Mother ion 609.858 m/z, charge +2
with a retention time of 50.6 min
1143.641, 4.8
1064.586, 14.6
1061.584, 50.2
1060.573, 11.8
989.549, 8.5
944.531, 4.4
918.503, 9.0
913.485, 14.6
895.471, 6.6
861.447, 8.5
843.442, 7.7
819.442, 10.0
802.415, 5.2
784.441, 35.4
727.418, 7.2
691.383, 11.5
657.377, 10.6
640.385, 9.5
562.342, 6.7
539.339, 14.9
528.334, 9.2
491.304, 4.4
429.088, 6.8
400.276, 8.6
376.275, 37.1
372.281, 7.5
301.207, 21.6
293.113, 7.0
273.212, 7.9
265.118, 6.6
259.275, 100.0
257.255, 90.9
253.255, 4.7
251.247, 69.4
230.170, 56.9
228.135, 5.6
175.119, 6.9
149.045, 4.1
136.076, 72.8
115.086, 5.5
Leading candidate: [+229.1629]-AVQEADK[+229.1629] (0.99)
Modifications: a TMT 6/10/11-plex tag on the N-terminus and a TMT 6/10/11-plex tag on K7
Explained intensity: 27%
Cleavages seen: 6 of 6
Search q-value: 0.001
Protein's organism: Mytilus galloprovincialis
Precursor neutral mass: 1217.701 Da
Order not fixed by the main ion series: none
Labelled peaks:
* 230.170 = cleaved tag
* 273.212 = a1
* 301.207 = b1
* 372.281 = a2
* 376.275 = y1
* 400.276 = b2
* 491.304 = y2
* 528.334 = b3
* 562.342 = y3
* 657.377 = b4
* 691.383 = y4
* 802.415 = y5-NH3
* 819.442 = y5
* 843.442 = b6
* 918.503 = y6

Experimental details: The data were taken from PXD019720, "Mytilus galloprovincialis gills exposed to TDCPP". The sample under study is from Mytilus galloprovincialis. Recorded for this sample: run type: fraction series; material: gills; mixed conditions: control, solvent control (acetone) and TDCPP 10 µg/L at 7 and 28 days; extract: high pH reversed-phase peptide fraction; fraction: fraction 2. Digestion enzyme: trypsin. Acquisition instrument: LTQ Orbitrap Elite.